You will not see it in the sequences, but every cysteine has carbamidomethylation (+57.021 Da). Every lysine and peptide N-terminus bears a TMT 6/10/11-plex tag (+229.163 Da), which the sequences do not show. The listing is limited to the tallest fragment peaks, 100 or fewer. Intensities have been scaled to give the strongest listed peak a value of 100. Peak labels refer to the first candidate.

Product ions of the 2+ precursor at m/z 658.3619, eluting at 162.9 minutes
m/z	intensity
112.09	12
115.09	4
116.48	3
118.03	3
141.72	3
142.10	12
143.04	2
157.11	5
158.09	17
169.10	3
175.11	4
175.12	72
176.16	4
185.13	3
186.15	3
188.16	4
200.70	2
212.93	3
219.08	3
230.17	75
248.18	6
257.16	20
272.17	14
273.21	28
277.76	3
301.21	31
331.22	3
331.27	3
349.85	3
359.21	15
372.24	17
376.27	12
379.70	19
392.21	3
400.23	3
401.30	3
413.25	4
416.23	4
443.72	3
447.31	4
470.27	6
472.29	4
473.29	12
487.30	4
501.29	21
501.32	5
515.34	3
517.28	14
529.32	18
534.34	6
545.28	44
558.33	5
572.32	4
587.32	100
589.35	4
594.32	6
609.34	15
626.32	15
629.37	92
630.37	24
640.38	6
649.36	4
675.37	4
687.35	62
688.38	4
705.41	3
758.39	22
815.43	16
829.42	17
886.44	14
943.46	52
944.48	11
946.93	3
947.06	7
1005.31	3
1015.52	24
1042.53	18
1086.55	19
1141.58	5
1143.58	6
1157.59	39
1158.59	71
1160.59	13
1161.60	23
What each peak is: 112.09 [immonium R-NH3] | 157.11 [y1-H2O] | 158.09 [y1-NH3] | 175.12 [y1] | 230.17 [intact tag] | 257.16 [y2-NH3] | 273.21 [a1] | 301.21 [b1] | 372.24 [b2] | 413.25 [y4-NH3] | 470.27 [y5-NH3] | 473.29 [a3] | 487.30 [y5] | 501.29 [b3] | 558.33 [y6] | 572.32 [b4] | 629.37 [y7] | 649.36 [parent-H2O++] | 687.35 [b5] | 758.39 [b6] | 815.43 [y9] | 829.42 [b7] | 886.44 [b8] | 943.46 [b9] | 944.48 [y10] | 1015.52 [y11] | 1042.53 [b10]
Candidate sequences:
1) AAEADAAGGVVR, probability 99%
Mods: only the fixed ones
Mass error: -0.2 ppm
Intensity explained: 52%
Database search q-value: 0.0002
Organism: Chlamydomonas reinhardtii
Observed mass: 1314.709 Da
Residues the ladder does not order: none

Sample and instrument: The sample was sourced from Chlamydomonas reinhardtii. Digestion was done with trypsin. MS/MS fragmentation: HCD.